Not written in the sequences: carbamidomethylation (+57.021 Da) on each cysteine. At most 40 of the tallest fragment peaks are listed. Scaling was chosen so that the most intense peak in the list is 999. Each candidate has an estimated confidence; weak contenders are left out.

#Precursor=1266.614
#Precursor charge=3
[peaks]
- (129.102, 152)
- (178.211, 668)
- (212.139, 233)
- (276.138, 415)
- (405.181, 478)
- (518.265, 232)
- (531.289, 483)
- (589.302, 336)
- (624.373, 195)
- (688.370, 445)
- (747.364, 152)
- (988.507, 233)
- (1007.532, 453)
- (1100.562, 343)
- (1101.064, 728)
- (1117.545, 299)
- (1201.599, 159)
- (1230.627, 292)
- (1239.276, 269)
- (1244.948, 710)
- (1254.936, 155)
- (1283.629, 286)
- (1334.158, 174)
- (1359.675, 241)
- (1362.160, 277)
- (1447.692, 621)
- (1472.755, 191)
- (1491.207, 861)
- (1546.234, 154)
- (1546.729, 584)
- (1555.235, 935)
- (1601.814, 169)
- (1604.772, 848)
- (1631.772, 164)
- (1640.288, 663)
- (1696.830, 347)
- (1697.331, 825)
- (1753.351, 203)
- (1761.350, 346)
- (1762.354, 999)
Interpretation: M[+15.9949]KELAVQSGNGTYSDADRGSIQIEIEQLTDEINR picked at isotope +1
Match confidence: confident
Lower-ranked matches: none found
Mods: oxidation on M1 | Elemental formula: C157H258N46O61S | Calculated mass: 3795.8221 Da | Backbone bonds with an ion: 18 of 33
Ion assignments: 212.139: b2-64, 276.138: b2, 405.181: b3, 518.265: b4, 531.289: y4, 589.302: b5, 624.373: b6-64, 688.370: b6, 747.364: y6, 988.507: y8, 1007.532: y17^2, 1100.562: y19^2, 1101.064: y19^2 isotope, 1117.545: y9, 1201.599: y21^2, 1230.627: y10, 1244.948: precursor-64^3, 1359.675: y11, 1362.160: y24^2, 1447.692: y26^2, 1472.755: y12, 1491.207: y27^2, 1546.234: y28-18^2, 1546.729: y28-17^2, 1555.235: y28^2, 1604.772: y29^2, 1631.772: y30-17^2, 1640.288: y30^2, 1696.830: y31^2, 1697.331: y31^2 isotope, 1761.350: y32^2

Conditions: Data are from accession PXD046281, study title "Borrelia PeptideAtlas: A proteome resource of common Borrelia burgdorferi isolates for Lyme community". The biological source of the sample is Borreliella burgdorferi. Experimental condition: run type: fraction series; strain: B31-5A4; extract: total proteome, high pH reversed-phase fractionation; fraction: fraction 1.